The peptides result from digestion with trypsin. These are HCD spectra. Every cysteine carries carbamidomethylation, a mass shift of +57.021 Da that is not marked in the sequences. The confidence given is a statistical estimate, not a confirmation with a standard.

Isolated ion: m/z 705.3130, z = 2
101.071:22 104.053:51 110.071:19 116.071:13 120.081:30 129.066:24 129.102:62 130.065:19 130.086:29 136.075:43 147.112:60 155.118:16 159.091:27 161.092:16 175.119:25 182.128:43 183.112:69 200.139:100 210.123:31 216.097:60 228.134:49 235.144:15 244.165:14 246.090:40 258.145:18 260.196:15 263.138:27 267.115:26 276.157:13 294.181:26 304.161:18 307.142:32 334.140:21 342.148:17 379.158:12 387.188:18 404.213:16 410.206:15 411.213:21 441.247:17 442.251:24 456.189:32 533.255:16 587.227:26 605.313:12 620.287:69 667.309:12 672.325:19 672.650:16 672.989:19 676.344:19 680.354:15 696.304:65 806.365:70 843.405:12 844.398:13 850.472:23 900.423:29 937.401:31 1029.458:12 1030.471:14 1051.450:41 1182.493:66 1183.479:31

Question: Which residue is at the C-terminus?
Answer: Lysine [K].

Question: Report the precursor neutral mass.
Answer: Evaluating 2 × (m/z − 1.00728) gives 1408.611 Da.

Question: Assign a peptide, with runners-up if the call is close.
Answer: QVMNMWSEQEK, probability 99%

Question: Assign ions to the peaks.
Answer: a2 = 200.14; y6 = 806.37; y5 = 620.29; y9 = 1182.49; precursor-H2O²⁺ = 696.30; y1-H2O = 129.10; y1 = 147.11; Imm-M = 104.05; b2 = 228.13; y8 = 1051.45; int(MN) = 246.09; b4-NH3 = 456.19; b2-H2O = 210.12; y7 = 937.40; y1-NH3 = 130.09; Imm-W = 159.09; b5-NH3 = 587.23; a1 = 101.07; y2-H2O = 258.15; y3-NH3 = 387.19; b3-NH3 = 342.15; y3 = 404.21; y4 = 533.26; y2 = 276.16

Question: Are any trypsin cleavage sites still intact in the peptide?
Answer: No missed sites.

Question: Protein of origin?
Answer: Nuclear receptor corepressor 2 (NCOR2, Q9Y618), residues 427 to 437.

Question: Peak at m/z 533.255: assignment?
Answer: The peak at m/z 533.255 is assigned to y4, which represents the last 4 residues (EQEK), charge 1+.